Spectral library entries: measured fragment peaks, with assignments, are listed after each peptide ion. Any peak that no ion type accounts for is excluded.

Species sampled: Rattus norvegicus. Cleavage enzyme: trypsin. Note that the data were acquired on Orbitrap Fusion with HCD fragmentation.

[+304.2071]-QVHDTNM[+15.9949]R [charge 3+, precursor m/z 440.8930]
157.108	24	y1-H2O
158.092	67	y1-NH3
175.119	156	y1
258.156	47	y2-CH4SO
305.128	11	y2-NH3
305.214	135	cleaved tag
313.114	12	DTN-H2O internal
331.125	18	DTN internal
335.204	82	b3(2+)
352.162	26	VHD internal
354.141	14	HDT internal
363.170	141	y6-CH4SO(2+)
372.199	59	y3-CH4SO
392.717	162	b4(2+)
395.169	30	y6(2+)
405.278	195	a1
419.561	33	prec-CH4SO(3+)
433.273	999	b1
434.236	16	b5-H2O(2+)
436.198	14	y3
443.241	39	b5(2+)
468.184	23	HDTN internal
473.247	450	y4-CH4SO
491.257	13	b6-H2O(2+)
504.346	145	a2
515.314	14	b2-NH3
532.341	356	b2
537.245	30	y4
588.273	527	y5-CH4SO
652.272	34	y5
669.401	13	b3
725.332	240	y6-CH4SO
824.400	111	y7-CH4SO
Confidence: 0.99

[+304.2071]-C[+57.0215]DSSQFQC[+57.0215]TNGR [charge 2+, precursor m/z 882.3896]
120.081	111	Imm-F
175.119	235	y1
232.141	108	y2
305.214	285	cleaved tag
329.157	150	y3-NH3
346.183	103	y3
447.229	175	y4
465.244	162	b1
580.271	407	b2
590.234	184	y5-NH3
607.262	110	y5
649.291	100	b3-H2O
667.305	142	b3
735.321	197	y6
754.334	144	b4
864.381	118	b5-H2O
1010.451	117	y8
1097.476	132	y9
1157.522	117	b7
1184.509	999	y10
1299.533	140	y11
Confidence: 0.99

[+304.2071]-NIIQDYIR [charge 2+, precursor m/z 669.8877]
136.076	240	Imm-Y
157.108	23	y1-H2O
158.092	155	y1-NH3
175.119	650	y1
271.176	95	y2-NH3
288.203	88	y2
305.214	82	cleaved tag
357.176	58	IQD internal
391.262	29	a1
407.156	50	QDY internal
419.257	256	b1
434.240	69	y3-NH3
451.266	999	y3
504.346	91	a2
520.240	42	IQDY internal
532.341	350	b2
549.267	40	y4-NH3
566.293	65	y4
645.425	190	b3
661.375	34	prec-NH3(2+)
677.325	36	y5-NH3
694.352	66	y5
773.484	57	b4
807.435	72	y6
871.485	26	b5-NH3
888.510	320	b5
920.520	69	y7
1051.574	67	b6
Confidence: 0.99

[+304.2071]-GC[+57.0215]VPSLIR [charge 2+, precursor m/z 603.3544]
158.092	109	y1-NH3
175.119	999	y1
271.176	60	y2-NH3
280.165	80	PSL-H2O internal
288.203	98	y2
298.176	152	PSL internal
305.214	271	cleaved tag
362.235	60	b1
411.259	90	PSLI internal
488.319	54	y4
494.270	48	a2
522.266	249	b2
568.344	173	y5-NH3
585.370	214	y5
593.339	136	a3
621.334	403	b3
684.439	79	y6
787.408	114	b5-H2O
805.418	143	b5
844.472	48	y7
890.508	75	a6
918.502	149	b6
Confidence: 0.99

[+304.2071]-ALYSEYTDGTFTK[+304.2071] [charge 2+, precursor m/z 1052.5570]
120.081	26	Imm-F
136.076	46	Imm-Y
305.214	389	cleaved tag
348.256	306	a1
376.251	999	b1
451.319	448	y1
461.340	162	a2
489.335	610	b2
552.367	315	y2
624.403	138	a3
652.398	293	b3
699.435	240	y3
711.436	38	a4
721.418	52	b4-H2O
739.429	142	b4
800.484	41	y4
840.479	78	y5-NH3
850.462	65	b5-H2O
857.504	302	y5
868.472	256	b5
972.531	98	y6
1003.538	51	a6
1004.542	56	a6 iso1
1031.535	104	b6
1032.538	105	b6 iso1
1073.578	81	y7
1236.637	55	y8
1237.641	71	y8 iso1
1247.608	121	b8
1248.609	165	b8 iso1
Confidence: 0.99

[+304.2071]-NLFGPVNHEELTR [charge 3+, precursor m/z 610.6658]
120.081	638	Imm-F
155.081	81	GP internal
158.092	78	y1-NH3
169.133	196	PV-CO internal
175.119	299	y1
197.128	55	PV internal
215.139	23	LT internal
224.114	48	NH-CO internal
239.114	26	HE-CO internal
249.098	27	HE-H2O internal
252.109	116	NH internal
254.150	31	GPV internal
259.092	26	EE internal
259.140	70	y2-NH3
267.109	62	HE internal
276.166	71	y2
305.214	94	cleaved tag
311.171	71	PVN internal
368.192	24	GPVN internal
378.141	27	HEE-H2O internal
381.151	46	NHE internal
389.251	167	y3
391.262	50	a1
392.701	224	y6(2+)
396.151	28	HEE internal
419.257	815	b1
441.209	77	y7-NH3(2+)
449.722	108	y7(2+)
500.282	40	y4-H2O
504.346	225	a2
509.235	25	HEEL internal
510.194	48	NHEE internal
518.293	346	y4
532.341	960	b2
539.270	44	y9-NH3(2+)
547.783	105	y9(2+)
567.781	59	y10-NH3(2+)
576.294	73	y10(2+)
577.272	25	PVNHE internal
604.992	42	prec-NH3(3+)
629.325	80	y5-H2O
647.336	459	y5
651.415	119	a3
679.410	364	b3
706.315	36	PVNHEE internal
721.374	23	b10(2+)
736.431	999	b4
767.369	24	y6-NH3
784.394	351	y6
881.411	131	y7-NH3
898.437	433	y7
904.557	52	a6
932.552	74	b6
980.478	39	y8-NH3
997.505	134	y8
1046.596	60	b7
1077.534	49	y9-NH3
1094.559	163	y9
1133.568	25	y10-H2O
1134.556	86	y10-NH3
1151.579	267	y10
1281.623	43	y11-NH3
1298.649	126	y11
Confidence: 0.99